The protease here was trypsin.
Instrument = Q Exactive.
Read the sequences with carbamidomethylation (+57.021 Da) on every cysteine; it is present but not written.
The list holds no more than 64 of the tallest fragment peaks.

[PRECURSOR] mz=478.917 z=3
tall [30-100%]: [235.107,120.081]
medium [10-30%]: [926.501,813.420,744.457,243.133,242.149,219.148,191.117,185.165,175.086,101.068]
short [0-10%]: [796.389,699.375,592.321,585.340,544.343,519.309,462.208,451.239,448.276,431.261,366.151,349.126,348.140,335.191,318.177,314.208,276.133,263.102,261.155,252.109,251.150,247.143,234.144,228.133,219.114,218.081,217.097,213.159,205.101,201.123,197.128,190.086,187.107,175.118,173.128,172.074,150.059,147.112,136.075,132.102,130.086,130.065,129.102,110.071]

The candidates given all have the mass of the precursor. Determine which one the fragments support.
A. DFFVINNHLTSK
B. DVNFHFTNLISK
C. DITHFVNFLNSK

Answer: A (DFFVINNHLTSK).

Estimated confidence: 0.99
Annotated peaks: y1 at 147.11, y2 at 234.14, y3 at 335.19, y4 at 448.28, y5 at 585.34, y6 at 699.38, y7 at 813.42, y8 at 926.50, b2 at 263.10, y1-H2O at 129.10, y1-NH3 at 130.09, y7-NH3 at 796.39, a2 at 235.11, internal FV-CO at 219.15, internal IN at 228.13, internal FV at 247.14, internal HL at 251.15, internal NH at 252.11, internal NNH at 366.15, Imm-H at 110.07, Imm-F at 120.08
Probably mixed in: VLSIILGGGK/2 at m/z 478.81, with b2 at 213.16, y3 at 261.16, y4 at 318.18, y5 at 431.26, y6 at 544.34, y8 at 744.46